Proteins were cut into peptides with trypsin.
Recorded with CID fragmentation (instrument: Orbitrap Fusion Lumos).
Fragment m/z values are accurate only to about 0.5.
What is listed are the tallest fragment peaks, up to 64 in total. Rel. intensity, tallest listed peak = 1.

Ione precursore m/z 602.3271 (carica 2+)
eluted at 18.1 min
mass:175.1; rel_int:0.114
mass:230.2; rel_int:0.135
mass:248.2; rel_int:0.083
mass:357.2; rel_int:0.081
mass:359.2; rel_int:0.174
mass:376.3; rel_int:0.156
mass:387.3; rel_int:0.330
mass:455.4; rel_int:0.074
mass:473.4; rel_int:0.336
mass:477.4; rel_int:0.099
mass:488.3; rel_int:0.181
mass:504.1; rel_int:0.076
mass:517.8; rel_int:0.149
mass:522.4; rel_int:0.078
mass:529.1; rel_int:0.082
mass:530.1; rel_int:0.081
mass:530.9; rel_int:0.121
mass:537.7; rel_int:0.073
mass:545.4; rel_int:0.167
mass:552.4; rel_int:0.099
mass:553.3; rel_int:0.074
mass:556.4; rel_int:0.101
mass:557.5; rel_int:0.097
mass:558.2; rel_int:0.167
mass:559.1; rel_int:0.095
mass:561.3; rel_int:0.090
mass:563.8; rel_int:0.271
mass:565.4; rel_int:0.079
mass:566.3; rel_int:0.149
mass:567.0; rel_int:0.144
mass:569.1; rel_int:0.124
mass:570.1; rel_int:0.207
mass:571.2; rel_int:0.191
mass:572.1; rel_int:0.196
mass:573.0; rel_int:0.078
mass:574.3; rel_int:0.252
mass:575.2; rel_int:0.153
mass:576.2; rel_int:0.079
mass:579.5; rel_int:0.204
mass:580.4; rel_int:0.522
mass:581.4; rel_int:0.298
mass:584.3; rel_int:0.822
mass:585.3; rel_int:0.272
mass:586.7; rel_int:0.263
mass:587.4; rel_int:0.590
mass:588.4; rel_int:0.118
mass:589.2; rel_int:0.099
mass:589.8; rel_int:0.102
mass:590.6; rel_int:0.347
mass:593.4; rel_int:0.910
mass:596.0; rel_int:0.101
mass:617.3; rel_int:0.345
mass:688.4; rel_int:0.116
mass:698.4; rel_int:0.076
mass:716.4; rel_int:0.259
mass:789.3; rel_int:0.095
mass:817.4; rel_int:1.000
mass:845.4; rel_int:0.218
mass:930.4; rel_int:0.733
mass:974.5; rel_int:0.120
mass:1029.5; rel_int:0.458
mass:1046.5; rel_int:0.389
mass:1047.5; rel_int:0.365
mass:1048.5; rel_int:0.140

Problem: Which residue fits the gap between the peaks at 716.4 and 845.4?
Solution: The observed gap, 129.0, agrees with the residue mass of glutamate (E), 129.0.

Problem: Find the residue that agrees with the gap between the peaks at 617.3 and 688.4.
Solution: The peaks are 71.1 apart, matching alanine (A) with residue mass 71.0.

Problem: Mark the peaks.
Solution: y1 at 175.1, y3 at 387.3, y5 at 587.4, y6 at 716.4, y7 at 845.4, b1 at 359.2, b2 at 488.3, b3 at 617.3, b4 at 688.4, b5 at 817.4, b6 at 930.4, b7 at 1029.5, y6-H2O at 698.4, prec-H2O++ at 593.4, y5 isotope at 588.4

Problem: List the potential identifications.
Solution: (+229.16)-EEEAELVR
Conf.: 99%

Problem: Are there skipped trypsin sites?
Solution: No missed cleavages.

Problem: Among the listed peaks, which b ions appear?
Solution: b1, b2, b3, b4, b5, b6 and b7.

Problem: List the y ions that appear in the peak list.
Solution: y1, y3, y5, y6 and y7.